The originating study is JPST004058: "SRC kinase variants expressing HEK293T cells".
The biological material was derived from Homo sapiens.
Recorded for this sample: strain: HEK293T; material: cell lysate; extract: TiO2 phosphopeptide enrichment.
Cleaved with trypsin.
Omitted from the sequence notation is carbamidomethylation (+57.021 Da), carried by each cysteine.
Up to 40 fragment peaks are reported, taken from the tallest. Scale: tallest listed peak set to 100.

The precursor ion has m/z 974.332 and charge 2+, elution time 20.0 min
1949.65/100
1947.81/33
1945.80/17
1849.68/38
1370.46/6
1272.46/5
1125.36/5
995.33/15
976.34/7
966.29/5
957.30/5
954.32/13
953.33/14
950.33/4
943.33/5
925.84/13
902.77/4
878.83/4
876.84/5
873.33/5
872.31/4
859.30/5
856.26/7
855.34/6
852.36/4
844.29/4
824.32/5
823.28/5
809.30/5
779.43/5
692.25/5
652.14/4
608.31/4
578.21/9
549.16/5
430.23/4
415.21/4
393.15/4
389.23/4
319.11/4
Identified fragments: 856.26 = y7+; 953.33 = y8+ +P; 1125.36 = y10+ +GD; 1370.46 = y12+ +NM; 872.31 = y17++; 319.11 = b4+; 578.21 = b7+ +GAM; 692.25 = b8+ +N; 823.28 = b9+ +M; 995.33 = b11+ +GD; 855.34 = y8-H3PO4+; 1272.46 = y12-H3PO4+
Best match: M(ox)GGGGAMNMGDPY(ph)GS(ph)GGQK - 0.65; else MGGGGAM(ox)NMGDPY(ph)GS(ph)GGQK - 0.25
Localization is not certain.